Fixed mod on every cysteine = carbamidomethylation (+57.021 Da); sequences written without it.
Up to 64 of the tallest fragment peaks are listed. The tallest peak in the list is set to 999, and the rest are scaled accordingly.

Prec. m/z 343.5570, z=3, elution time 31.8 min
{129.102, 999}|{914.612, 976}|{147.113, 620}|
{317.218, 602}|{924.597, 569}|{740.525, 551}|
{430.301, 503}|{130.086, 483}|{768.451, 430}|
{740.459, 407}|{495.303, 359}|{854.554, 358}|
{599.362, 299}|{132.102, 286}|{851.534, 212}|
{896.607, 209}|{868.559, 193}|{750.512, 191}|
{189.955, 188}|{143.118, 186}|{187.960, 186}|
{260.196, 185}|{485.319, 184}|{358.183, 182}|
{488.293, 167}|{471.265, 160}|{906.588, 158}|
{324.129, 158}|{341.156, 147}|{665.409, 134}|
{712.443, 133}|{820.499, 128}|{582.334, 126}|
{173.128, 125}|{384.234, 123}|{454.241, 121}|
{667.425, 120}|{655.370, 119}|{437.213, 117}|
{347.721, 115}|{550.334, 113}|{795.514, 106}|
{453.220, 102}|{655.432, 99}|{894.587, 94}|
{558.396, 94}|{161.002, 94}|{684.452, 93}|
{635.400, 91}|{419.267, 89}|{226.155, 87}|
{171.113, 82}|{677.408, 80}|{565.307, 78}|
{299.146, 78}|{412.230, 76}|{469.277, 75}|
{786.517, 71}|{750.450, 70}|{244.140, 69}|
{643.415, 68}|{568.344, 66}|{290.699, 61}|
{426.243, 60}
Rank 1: NSRIKLGLK - 50% or NSRIKLGIK - 50%
The I/L forms fit the peaks equally well.
Neutral mass: 1027.649 Da
Ions assigned (first sequence):
129.102  y1-H2O
130.086  y1-NH3
147.113  y1
260.196  y2
317.218  y3
341.156  b3-NH3
347.721  b6-H2O 2+
358.183  b3
430.301  y4
454.241  b4-NH3
471.265  b4
485.319  internal SRIK
558.396  y5
582.334  b5-NH3
599.362  b5
684.452  a6
712.443  b6
896.607  y8-H2O
914.612  y8

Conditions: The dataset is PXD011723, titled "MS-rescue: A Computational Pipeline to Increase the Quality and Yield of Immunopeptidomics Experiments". In terms of species, the sample is from Homo sapiens. Detergent lysis, W6/32 anti-HLA class I immunoprecipitation, acid elution, reversed-phase prefractionation pooled into two fractions (odd/even), nano-UPLC-MS/MS on Orbitrap Fusion Lumos, unspecific cleavage, label-free. Sample conditions: strain: Jurkat; material: cells; health: T-cell acute lymphoblastic leukemia; treatment: lysis with sodium deoxycholate; dose: 0.25% (w/v); extract: HLA class I immunoprecipitation (W6/32); fraction: pooled even fractions. Digestion: none; peptides measured without protease treatment. Source instrument: Orbitrap Fusion Lumos.